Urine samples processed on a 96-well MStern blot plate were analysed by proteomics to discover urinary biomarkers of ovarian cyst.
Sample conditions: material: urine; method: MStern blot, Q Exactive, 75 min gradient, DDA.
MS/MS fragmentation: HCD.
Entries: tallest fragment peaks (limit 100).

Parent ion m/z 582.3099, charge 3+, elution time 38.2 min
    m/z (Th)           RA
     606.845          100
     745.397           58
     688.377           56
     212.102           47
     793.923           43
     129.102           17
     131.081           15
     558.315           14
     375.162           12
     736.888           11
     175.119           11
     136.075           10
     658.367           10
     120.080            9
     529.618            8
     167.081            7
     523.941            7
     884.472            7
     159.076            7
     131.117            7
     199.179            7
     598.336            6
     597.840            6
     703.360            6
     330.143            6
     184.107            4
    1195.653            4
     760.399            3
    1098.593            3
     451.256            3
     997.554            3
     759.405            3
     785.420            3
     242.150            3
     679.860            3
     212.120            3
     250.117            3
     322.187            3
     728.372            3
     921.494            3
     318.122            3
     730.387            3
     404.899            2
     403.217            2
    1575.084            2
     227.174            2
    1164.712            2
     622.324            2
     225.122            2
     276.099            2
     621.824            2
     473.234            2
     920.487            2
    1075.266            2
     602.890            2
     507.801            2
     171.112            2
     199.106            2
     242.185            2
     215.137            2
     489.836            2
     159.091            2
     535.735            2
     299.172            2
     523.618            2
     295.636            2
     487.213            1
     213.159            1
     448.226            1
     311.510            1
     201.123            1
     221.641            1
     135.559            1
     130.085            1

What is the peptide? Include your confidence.
SAPNYPTISRPLIC(cam)R
Assignment confidence: 99%
Also possible: n/a

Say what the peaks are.
131.081 -> a2, 136.075 -> imm(Y), 159.076 -> b2, 171.112 -> internal PT-CO, 175.119 -> y1, 184.107 -> internal PN-CO, 199.106 -> internal PT, 199.179 -> internal LI-CO, 201.123 -> internal IS, 212.102 -> internal PN, 215.137 -> internal TI, 227.174 -> internal LI, 318.122 -> y2-NH3, 375.162 -> internal PNY, 448.226 -> y3, 451.256 -> y7 2+, 507.801 -> y8 2+, 529.618 -> y13 3+, 558.315 -> y9 2+, 597.840 -> y10-H2O 2+, 598.336 -> y10-NH3 2+, 606.845 -> y10 2+, 658.367 -> y5, 679.860 -> y11-NH3 2+, 688.377 -> y11 2+, 736.888 -> y12-NH3 2+, 745.397 -> y12 2+, 785.420 -> y13-NH3 2+, 793.923 -> y13 2+, 884.472 -> y7-NH3, 997.554 -> y8-NH3, 1098.593 -> y9-NH3, 1195.653 -> y10-NH3